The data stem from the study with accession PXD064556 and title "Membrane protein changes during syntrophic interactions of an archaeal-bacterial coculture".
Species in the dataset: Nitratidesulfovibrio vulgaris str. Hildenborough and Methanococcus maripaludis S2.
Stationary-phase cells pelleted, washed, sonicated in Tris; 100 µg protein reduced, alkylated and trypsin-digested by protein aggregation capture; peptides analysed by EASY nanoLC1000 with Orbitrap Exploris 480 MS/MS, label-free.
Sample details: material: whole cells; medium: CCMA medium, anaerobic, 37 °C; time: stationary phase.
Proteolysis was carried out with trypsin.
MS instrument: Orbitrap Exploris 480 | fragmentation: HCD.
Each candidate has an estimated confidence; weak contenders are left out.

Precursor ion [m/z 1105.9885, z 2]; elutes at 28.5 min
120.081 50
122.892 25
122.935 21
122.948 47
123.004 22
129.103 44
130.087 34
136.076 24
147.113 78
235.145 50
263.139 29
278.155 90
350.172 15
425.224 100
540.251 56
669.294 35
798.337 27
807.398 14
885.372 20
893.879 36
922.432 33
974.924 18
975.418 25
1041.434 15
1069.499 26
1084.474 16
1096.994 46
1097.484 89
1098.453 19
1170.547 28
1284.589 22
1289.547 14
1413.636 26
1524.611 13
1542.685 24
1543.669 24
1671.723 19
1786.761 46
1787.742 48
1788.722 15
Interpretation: VYSATERDFTNEEEDFMK
Estimated probability: 0.99
Modifications: none | Calculated monoisotopic mass: 2209.9474 Da | Share of listed intensity explained: 71% | Bonds covered: 13 of 17 | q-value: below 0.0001 | From protein: GAF domain protein (DVU_0566, Q72EL2) | Residues: 132-149 | Species: Nitratidesulfovibrio vulgaris | Precursor neutral mass: 2209.962 Da
Interpreted peaks: 120.081 immonium F, 129.103 y1-H2O, 130.087 y1-NH3, 136.076 immonium Y, 147.113 y1, 235.145 a2, 263.139 b2, 278.155 y2, 350.172 b3, 425.224 y3, 540.251 y4, 669.294 y5, 798.337 y6, 807.398 b7, 885.372 b15-NH3++, 893.879 b15++, 922.432 b8, 974.924 y16++, 975.418 y16++ isotope, 1069.499 b9, 1170.547 b10, 1284.589 b11, 1289.547 y10, 1413.636 b12, 1542.685 b13, 1671.723 b14, 1786.761 b15